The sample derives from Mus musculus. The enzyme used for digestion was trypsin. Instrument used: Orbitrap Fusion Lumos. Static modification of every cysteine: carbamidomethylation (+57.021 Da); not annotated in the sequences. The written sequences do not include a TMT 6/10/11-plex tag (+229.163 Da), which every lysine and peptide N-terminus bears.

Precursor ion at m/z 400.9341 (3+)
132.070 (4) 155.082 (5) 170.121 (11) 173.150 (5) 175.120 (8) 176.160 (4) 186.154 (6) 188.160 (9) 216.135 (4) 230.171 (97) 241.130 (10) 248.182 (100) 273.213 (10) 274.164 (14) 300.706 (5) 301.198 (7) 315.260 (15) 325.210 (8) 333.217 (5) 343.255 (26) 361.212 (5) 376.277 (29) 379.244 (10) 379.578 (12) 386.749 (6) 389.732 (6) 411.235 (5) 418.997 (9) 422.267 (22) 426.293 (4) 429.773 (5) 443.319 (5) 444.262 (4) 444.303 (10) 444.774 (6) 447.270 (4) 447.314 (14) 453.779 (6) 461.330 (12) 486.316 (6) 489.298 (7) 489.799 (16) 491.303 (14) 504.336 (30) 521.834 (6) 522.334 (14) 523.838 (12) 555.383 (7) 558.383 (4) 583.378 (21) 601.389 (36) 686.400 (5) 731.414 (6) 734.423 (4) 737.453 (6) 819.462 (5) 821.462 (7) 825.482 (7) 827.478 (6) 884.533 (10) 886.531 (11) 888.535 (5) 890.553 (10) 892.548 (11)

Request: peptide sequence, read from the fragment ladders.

Taking the precursor at m/z 400.9341 with its charge of 3+, we get a neutral mass of 1199.780 Da.

We read the y series from the C-terminus, starting from water plus a proton (19.018):
y1 376.277: +357.259 = K(+229.16)
y2 447.314: +71.037 = A
y3 504.336: +57.022 = G
y4 601.389: +97.053 = P
Delta mass, final y ion to intact peptide (MH+): 599.40 = residues left unassigned

The b-ion series, read from the N-terminus, with a start of 1.007 (one proton):
b1 343.255: +342.248 = L/I with the terminal +229.16
b2 444.303: +101.048 = T

The complement of y 601.389 lies 156.10 from b 444.303: R

The assignment is ITRPGAK, and calculation gives its mass as 1199.776 Da. Note that the steps do not separate L from I.

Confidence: confident, 99%
Assignments:
376.277  y1
447.314  y2
504.336  y3
601.389  y4
301.198  y4²⁺
429.773  y6²⁺
343.255  b1
444.303  b2
300.706  b3²⁺
426.293  b2-H2O
583.378  b3-NH3
737.453  b5-NH3
315.260  a1
230.171  intact tag